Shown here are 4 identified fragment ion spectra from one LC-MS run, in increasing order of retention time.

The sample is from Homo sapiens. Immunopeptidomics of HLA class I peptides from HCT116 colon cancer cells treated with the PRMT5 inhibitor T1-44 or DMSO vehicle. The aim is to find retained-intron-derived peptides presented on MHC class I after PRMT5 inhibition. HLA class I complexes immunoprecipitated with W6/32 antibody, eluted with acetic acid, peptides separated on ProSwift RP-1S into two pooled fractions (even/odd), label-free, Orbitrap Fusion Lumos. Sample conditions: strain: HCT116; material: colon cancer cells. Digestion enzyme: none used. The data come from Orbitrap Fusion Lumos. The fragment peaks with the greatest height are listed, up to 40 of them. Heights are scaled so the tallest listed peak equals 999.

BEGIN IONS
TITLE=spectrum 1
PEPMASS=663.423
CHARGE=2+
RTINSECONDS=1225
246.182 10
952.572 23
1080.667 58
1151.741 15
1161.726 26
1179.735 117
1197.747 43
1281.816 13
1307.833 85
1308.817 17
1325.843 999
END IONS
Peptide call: TNNLRPKKKVK (prob. 85%)
Monoisotopic mass: 1324.8303 Da
Cleavages seen: 3 of 10
Residues whose order the peaks leave open: T1-K8
Explained peaks:
246.182,y2
952.572,b8
1080.667,b9
1151.741,a10
1161.726,b10-18
1179.735,b10
1325.843,parent

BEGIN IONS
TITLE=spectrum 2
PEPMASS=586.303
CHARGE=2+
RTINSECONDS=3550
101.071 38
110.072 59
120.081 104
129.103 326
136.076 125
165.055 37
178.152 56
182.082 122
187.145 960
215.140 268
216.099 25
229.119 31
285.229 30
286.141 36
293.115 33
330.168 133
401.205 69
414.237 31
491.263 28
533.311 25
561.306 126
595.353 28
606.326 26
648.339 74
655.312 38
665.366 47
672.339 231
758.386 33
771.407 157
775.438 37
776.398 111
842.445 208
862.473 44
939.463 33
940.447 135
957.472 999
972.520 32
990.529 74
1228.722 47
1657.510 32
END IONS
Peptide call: TLDAVKFSQY (prob. 99%)
Monoisotopic mass: 1170.5921 Da
Cleavages seen: 7 of 9
Residues whose order the peaks leave open: T1-L2, K6-F7
Explained peaks:
101.071,Imm-Q
120.081,Imm-F
136.076,Imm-Y
182.082,y1
187.145,a2
215.140,b2
216.099,internal SQ
229.119,internal LD
286.141,internal DAV
293.115,y2-17
330.168,b3
401.205,b4
414.237,internal DAVK
491.263,internal KFSQ
655.312,y5-17
672.339,y5
771.407,y6
775.438,b7
842.445,y7
862.473,b8
939.463,y8-18
940.447,y8-17
957.472,y8
972.520,b9-18
990.529,b9

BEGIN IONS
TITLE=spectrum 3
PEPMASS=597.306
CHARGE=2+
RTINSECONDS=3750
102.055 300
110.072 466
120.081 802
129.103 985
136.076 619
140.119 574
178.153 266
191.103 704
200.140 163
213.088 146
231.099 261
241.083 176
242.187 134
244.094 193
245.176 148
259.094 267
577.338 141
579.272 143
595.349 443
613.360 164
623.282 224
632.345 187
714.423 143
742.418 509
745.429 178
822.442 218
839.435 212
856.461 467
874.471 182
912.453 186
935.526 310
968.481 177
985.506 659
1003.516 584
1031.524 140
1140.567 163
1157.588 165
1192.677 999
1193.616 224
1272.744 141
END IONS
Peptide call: EELKLFNETA (prob. 99%)
Monoisotopic mass: 1192.5976 Da
Cleavages seen: 5 of 9
Residues whose order the peaks leave open: K4-L5, F6-N7, T9-A10
Explained peaks:
102.055,a1
120.081,Imm-F
191.103,y2
231.099,a2
241.083,b2-18
242.187,internal LK
244.094,internal NE
259.094,b2
595.349,b5-18
613.360,b5
742.418,b6-18
822.442,y7
856.461,b7-18
874.471,b7
935.526,y8
985.506,b8-18
1003.516,b8
1193.616,parent

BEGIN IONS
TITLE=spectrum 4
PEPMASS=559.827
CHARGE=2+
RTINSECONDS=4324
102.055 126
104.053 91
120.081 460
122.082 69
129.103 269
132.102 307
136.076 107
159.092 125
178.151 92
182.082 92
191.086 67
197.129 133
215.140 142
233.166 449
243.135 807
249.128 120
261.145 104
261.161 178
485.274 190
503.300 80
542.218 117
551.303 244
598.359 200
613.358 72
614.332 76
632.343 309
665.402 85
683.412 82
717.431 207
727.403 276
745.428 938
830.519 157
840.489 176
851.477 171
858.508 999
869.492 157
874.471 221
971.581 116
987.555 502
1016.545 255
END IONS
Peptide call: FLNKEILEL (prob. 99%)
Monoisotopic mass: 1117.6383 Da
Cleavages seen: 7 of 8
Residues whose order the peaks leave open: N3-K4
Explained peaks:
102.055,Imm-E
120.081,Imm-F
132.102,y1
233.166,a2
243.135,y2-18
261.145,y2
261.161,b2
485.274,b8-18^2
503.300,b4
614.332,b5-18
632.343,b5
717.431,a6
745.428,b6
830.519,a7
858.508,b7
971.581,y8
987.555,b8